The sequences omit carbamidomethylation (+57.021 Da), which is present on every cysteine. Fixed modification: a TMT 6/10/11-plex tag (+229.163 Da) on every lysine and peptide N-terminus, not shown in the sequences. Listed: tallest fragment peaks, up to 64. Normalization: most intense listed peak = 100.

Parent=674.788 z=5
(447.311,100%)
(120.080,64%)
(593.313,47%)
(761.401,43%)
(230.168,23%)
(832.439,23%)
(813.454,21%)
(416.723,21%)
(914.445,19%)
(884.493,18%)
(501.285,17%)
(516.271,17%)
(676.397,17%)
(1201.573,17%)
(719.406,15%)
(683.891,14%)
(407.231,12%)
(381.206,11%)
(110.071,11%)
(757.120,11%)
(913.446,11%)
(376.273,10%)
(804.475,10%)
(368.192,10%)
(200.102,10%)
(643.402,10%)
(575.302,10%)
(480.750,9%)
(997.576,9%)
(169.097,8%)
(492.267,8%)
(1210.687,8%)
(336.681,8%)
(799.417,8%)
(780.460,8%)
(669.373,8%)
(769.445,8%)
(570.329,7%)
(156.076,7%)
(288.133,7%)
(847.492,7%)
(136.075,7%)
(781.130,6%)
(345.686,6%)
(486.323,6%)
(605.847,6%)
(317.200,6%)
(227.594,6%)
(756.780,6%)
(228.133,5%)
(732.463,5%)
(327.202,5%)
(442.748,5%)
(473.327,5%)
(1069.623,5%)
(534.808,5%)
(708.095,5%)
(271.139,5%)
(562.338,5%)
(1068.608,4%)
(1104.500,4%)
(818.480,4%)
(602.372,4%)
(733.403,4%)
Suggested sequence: DFTPAAQAAFQKVVAGVAAALAHKYH
Estimated confidence: 0.99
PTMs: only the fixed ones
Elemental formula: C148[13C]12H248N37[15N]3O39
Theoretical neutral mass: 3368.8966 Da
Bonds covered: 17 of 25
Precursor neutral mass: 3368.904 Da
Order taken from the database: D1-F2, P4-A5, Q7-A8, F10-K12, G16-V17, K24-Y25
Peak labels: 110.071 H immonium, 120.080 F immonium, 136.075 Y immonium, 156.076 y1, 169.097 internal PA, 200.102 internal AQ, 228.133 internal VAG, 230.168 tag ion, 271.139 internal AAQ, 317.200 a1, 327.202 internal VVAG, 368.192 internal PAAQ, 407.231 y4(2+), 442.748 y5(2+), 486.323 internal QK, 492.267 b2, 534.808 y7(2+), 570.329 y8(2+), 575.302 b3-H2O, 593.313 b3, 605.847 y9(2+), 676.397 y3, 683.891 y11(2+), 719.406 y12(2+), 732.463 internal FQKV, 733.403 a5, 756.780 y17(3+), 757.120 y17(3+) isotope, 761.401 b5, 780.460 y18(3+), 813.454 y4, 818.480 y14(2+), 832.439 b6, 884.493 y5, 997.576 y6, 1068.608 y7, 1210.687 y9

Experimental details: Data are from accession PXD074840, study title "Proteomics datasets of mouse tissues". Sample origin: Mus musculus. Sample details: strain: C57BL/6N; sex: male and female mixed in TMT set. The digesting enzyme was trypsin. Acquired on Orbitrap Exploris 240 with HCD.